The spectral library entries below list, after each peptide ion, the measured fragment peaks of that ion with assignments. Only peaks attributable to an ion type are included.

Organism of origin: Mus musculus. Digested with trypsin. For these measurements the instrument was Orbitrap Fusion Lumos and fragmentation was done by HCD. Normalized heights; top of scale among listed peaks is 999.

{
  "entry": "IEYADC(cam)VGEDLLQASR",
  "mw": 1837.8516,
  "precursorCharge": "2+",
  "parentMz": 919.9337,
  "peakList": [[136.076, 282, "immonium Y"], [175.119, 138, "y(1)"], [187.072, 33, "int AD"], [207.113, 76, "int YA-CO"], [215.139, 336, "a(2)"], [235.107, 101, "int YA"], [242.149, 30, "int LQ"], [243.134, 508, "b(2)"], [260.106, 36, "int C(cam)V"], [262.151, 104, "y(2)"], [276.065, 42, "int DC(cam)"], [302.098, 39, "int GED"], [333.188, 130, "y(3)"], [347.102, 61, "int ADC(cam)"], [350.134, 169, "int YAD"], [375.134, 34, "int DC(cam)V"], [406.197, 125, "b(3)"], [444.220, 56, "y(4)-NH3"], [461.247, 130, "y(4)"], [479.177, 34, "int EYAD"], [574.330, 118, "y(5)"], [592.260, 31, "b(5)"], [687.415, 385, "y(6)"], [802.443, 231, "y(7)"], [931.489, 123, "y(8)"], [970.497, 33, "y(9)-H2O"], [971.482, 45, "y(9)-NH3"], [988.506, 999, "y(9)"], [1087.576, 318, "y(10)"], [1230.576, 42, "y(11)-NH3"], [1247.608, 265, "y(11)"], [1362.632, 290, "y(12)"], [1433.673, 166, "y(13)"], [1596.730, 78, "y(14)"]]
}
Confidence: secure

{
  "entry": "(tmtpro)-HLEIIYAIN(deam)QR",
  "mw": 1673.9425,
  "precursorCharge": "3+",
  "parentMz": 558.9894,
  "peakList": [[102.055, 32, "immonium E"], [110.071, 57, "immonium H"], [136.076, 88, "immonium Y"], [158.093, 28, "y(1)-NH3"], [175.119, 121, "y(1)"], [215.139, 25, "int LE-CO"], [221.640, 127, "b(1)(2+)"], [243.134, 66, "int LE"], [278.182, 144, "b(2)(2+)"], [285.168, 25, "y(2)-H2O"], [286.151, 57, "y(2)-NH3"], [303.178, 999, "y(2)"], [305.215, 66, "tag ion"], [342.704, 778, "b(3)(2+)"], [399.246, 348, "b(4)(2+)"], [414.279, 59, "a(1)"], [418.203, 103, "y(3)"], [442.274, 543, "b(1)"], [455.789, 31, "b(5)(2+)"], [531.288, 63, "y(4)"], [555.360, 85, "b(2)"], [602.327, 135, "y(5)"], [656.407, 27, "a(3)"], [684.401, 284, "b(3)"], [765.391, 180, "y(6)"], [797.487, 106, "b(4)"], [878.474, 61, "y(7)"], [910.562, 26, "b(5)"], [991.560, 38, "y(8)"]]
}
Confidence: secure

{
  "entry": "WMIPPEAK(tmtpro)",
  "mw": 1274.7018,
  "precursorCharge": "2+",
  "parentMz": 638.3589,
  "peakList": [[159.092, 57, "immonium W"], [167.118, 12, "int PP-CO"], [183.150, 24, "int IP-CO"], [195.113, 25, "int PP"], [199.108, 41, "int PE-CO"], [211.144, 18, "int IP"], [227.103, 78, "int PE"], [290.133, 264, "a(2)"], [298.141, 17, "int PEA"], [305.215, 53, "tag ion"], [318.128, 210, "b(2)"], [324.156, 34, "int PPE"], [365.725, 19, "y(4)-H2O(2+)"], [374.730, 474, "y(4)(2+)"], [395.193, 18, "int PPEA"], [413.203, 27, "b(3)-H2O"], [423.257, 999, "y(5)(2+)"], [431.212, 14, "b(3)"], [451.321, 150, "y(1)"], [522.358, 239, "y(2)"], [633.391, 21, "y(3)-H2O"], [651.401, 158, "y(3)"], [748.454, 339, "y(4)"], [827.498, 12, "y(5)-H2O"], [845.507, 398, "y(5)"], [958.590, 12, "y(6)"]]
}
Confidence: secure

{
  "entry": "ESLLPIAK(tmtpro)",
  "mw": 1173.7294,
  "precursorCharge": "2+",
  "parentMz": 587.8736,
  "peakList": [[102.055, 13, "a(1)"], [173.128, 10, "int SL-CO"], [183.149, 268, "int LP-CO"], [199.071, 201, "b(2)-H2O"], [201.123, 18, "int SL"], [211.144, 128, "int LP"], [217.082, 113, "b(2)"], [282.181, 30, "int PIA"], [305.214, 54, "tag ion"], [312.156, 439, "b(3)-H2O"], [330.166, 214, "b(3)"], [366.751, 174, "y(4)(2+)"], [415.256, 29, "a(4)"], [423.294, 16, "y(5)(2+)"], [443.251, 16, "b(4)"], [451.320, 336, "y(1)"], [522.357, 688, "y(2)"], [635.442, 175, "y(3)"], [714.486, 23, "y(4)-H2O"], [732.495, 999, "y(4)"], [845.583, 24, "y(5)"]]
}
Confidence: secure

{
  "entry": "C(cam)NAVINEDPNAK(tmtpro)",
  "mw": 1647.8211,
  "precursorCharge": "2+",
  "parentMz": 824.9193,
  "peakList": [[275.080, 462, "b(2)"], [346.118, 999, "b(3)"], [445.189, 301, "b(4)"], [451.322, 184, "y(1)"], [522.354, 202, "y(2)"], [733.451, 656, "y(4)"]]
}
Confidence: secure